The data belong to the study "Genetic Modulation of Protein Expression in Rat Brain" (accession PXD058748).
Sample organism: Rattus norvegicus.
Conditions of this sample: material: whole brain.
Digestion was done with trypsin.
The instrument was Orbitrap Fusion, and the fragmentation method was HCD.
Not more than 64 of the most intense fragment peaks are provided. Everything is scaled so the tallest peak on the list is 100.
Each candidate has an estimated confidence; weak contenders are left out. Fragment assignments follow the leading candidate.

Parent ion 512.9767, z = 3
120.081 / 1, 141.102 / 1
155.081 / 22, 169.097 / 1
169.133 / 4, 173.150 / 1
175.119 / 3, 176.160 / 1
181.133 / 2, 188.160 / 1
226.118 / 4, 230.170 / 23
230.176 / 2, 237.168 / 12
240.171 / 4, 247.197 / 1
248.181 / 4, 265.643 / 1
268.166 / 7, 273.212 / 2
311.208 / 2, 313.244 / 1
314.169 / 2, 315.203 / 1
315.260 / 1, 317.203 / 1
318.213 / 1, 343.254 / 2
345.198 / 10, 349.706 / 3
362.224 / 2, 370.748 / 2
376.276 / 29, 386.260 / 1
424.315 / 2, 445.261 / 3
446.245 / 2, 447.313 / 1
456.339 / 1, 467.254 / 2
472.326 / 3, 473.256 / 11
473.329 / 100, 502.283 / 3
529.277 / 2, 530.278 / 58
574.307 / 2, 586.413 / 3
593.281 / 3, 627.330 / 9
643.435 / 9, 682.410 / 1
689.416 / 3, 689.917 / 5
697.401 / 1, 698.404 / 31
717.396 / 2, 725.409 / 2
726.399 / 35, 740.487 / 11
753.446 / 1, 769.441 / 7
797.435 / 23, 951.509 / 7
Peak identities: 141.102 = internal AP-CO, 155.081 = internal GP, 169.097 = internal AP, 226.118 = internal APG, 230.170 = intact tag, 237.168 = y2²⁺, 268.166 = internal PVA, 317.203 = a1, 345.198 = b1, 370.748 = y5²⁺, 376.276 = y1, 445.261 = a2, 473.256 = b2, 473.329 = y2, 502.283 = a3, 530.278 = b3, 586.413 = y3, 627.330 = b4, 643.435 = y4, 698.404 = a5, 726.399 = b5, 740.487 = y5, 769.441 = a6, 797.435 = b6, 951.509 = b8
Ranking: {"[+229.1629]-DQGPVAPGLPK[+229.1629]": 0.99}
PTMs: a TMT 6/10/11-plex tag on the N-terminus and a TMT 6/10/11-plex tag on K11
Chemical formula: C64[13C]8H119N15[15N]2O19
Mass error: +0.4 ppm
Protein: Microtubule-associated protein 6 (Map6, Q63560)
Position in protein: 635-645
Species: Rattus norvegicus
Stretches of unproven order: none